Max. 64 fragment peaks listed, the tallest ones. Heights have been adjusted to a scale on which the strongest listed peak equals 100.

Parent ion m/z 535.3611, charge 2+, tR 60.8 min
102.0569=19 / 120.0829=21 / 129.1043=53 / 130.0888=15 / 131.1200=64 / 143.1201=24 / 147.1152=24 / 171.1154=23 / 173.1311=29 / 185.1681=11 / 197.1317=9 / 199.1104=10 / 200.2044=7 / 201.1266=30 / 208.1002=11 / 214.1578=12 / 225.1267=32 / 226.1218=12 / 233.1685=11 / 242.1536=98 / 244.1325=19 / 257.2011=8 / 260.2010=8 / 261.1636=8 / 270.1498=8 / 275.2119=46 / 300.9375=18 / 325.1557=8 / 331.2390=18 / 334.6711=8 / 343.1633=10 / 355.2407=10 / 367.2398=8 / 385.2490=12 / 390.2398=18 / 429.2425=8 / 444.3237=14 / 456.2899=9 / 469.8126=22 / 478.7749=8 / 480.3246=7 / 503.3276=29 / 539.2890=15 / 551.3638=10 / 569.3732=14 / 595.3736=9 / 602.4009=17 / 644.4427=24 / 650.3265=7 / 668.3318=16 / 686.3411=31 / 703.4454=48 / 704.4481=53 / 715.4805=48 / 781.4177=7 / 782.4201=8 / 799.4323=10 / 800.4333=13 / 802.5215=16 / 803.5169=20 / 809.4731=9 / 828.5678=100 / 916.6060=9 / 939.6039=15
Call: LQLASLLALK
ID confidence: secure, 99%
Could also be: none in contention
Modifications: none; Elemental formula: C50H92N12O13; Precursor error: +15.8 ppm; Intensity explained: 38%; Backbone bonds with an ion: 7 of 9; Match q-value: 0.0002; Precursor neutral mass: 1068.708 Da; Order taken from the database: L1-Q2, S5-L6
Peak assignments: 129.1043 -> y1-H2O+; 130.0888 -> y1-NH3+; 147.1152 -> y1+; 214.1578 -> a2+; 225.1267 -> b2-NH3+; 242.1536 -> b2+; 260.2010 -> y2+; 331.2390 -> y3+; 355.2407 -> b3+; 385.2490 -> int LASL; 444.3237 -> y4+; 469.8126 -> y9-H2O++; 644.4427 -> y6+; 715.4805 -> y7+; 828.5678 -> y8+; 939.6039 -> y9-NH3+

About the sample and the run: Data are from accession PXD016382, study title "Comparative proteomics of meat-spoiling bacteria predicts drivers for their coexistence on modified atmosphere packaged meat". Recorded for this sample: material: bacterial cells; medium: meat simulation medium; time: exponential growth phase. Proteolysis: trypsin. The mass spectrometer used was Q Exactive HF-X, with HCD as the fragmentation method.